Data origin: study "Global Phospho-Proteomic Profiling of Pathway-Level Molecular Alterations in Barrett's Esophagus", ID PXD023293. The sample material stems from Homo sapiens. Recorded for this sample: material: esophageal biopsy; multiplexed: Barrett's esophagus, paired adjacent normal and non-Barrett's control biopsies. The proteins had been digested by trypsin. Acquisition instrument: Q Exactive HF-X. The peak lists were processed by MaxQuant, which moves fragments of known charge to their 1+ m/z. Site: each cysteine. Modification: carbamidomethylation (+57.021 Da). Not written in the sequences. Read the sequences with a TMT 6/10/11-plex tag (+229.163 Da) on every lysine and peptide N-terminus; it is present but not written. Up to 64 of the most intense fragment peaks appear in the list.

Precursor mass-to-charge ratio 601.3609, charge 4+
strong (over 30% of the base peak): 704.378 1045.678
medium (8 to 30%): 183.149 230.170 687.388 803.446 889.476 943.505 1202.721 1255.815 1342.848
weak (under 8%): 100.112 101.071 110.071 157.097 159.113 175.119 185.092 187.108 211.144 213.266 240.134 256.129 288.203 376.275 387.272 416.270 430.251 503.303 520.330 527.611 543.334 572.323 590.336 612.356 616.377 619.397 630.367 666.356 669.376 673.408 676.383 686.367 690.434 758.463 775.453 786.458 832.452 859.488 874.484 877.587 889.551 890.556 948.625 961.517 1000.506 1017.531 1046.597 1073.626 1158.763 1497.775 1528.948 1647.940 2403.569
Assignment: SVSSNVASVSPIPAGSKK
Confidence in the match: secure
Also possible: none
Modified residues: only the fixed ones; Molecular formula: C97[13C]12H187N24[15N]3O32; Error: -0.2 ppm; Bonds covered: 14 of 17; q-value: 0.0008; From protein: Cytoplasmic dynein 1 light intermediate chain 1 (DYNC1LI1, Q9Y6G9); Taxon: Homo sapiens; Measured neutral mass: 2401.414 Da; Stretches of unproven order: S1-V2, G15-K17
Peak assignments: int SP-CO = 157.097, int VS-CO = 159.113, int PI-CO = 183.149, int SP = 185.092, int VS = 187.108, int PI = 211.144, intact tag = 230.170, y1 = 376.275, b2 = 416.270, b3 = 503.303, b4-H2O = 572.323, b4 = 590.336, a5 = 676.383, b5-H2O = 686.367, b5 = 704.378, a6 = 775.453, b6 = 803.446, b7 = 874.484, y4 = 877.587, b8-H2O = 943.505, y5 = 948.625, b8 = 961.517, y6 = 1045.678, y7 = 1158.763, y8 = 1255.815, y9 = 1342.848, y11 = 1528.948